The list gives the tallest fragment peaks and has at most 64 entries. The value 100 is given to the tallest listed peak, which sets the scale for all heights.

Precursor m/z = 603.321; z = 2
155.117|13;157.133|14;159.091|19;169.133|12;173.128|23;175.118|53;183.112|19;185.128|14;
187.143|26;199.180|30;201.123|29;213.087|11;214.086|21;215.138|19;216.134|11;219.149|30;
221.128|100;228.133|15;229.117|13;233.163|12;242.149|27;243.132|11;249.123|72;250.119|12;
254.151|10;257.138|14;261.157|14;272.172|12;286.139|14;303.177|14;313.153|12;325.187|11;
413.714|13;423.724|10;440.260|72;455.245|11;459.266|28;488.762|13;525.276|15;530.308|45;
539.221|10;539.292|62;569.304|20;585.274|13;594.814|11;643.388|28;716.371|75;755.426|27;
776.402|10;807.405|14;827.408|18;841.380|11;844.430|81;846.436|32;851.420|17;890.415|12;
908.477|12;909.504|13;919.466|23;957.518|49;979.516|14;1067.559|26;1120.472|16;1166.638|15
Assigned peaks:
| m/z | ion |
|---|---|
| 221.128 | a2 |
| 844.430 | y7 |
| 716.371 | y6 |
| 249.123 | b2 |
| 440.260 | y4 |
| 175.118 | y1 |
| 957.518 | y8 |
| 569.304 | y5 |
| 827.408 | y7-NH3 |
| 413.714 | y7-H2O^2 |
| 272.172 | y2 |
Peptide: TFIQFEPAPR
Conf.: 99%
Formula: C57H84N14O15
Matched intensity: 37%
Cleavages seen: 7 of 9
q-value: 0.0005
Neutral mass: 1204.627 Da
Residues the ladder does not order: T1-F2, P7-A8
Probably mixed in: VM[Oxidation]LRPAAPGTGVIAGGAVR/3 at m/z 603.68, with y5 459.266, y7 643.388, b7 755.426, b11 1067.559, b12 1166.638

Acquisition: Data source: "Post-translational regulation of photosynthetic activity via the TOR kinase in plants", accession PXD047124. The biological material was derived from Nicotiana benthamiana. Sample conditions: material: leaf. The protein sample was treated with trypsin for digestion. For these measurements the instrument was Q Exactive and fragmentation was done by HCD.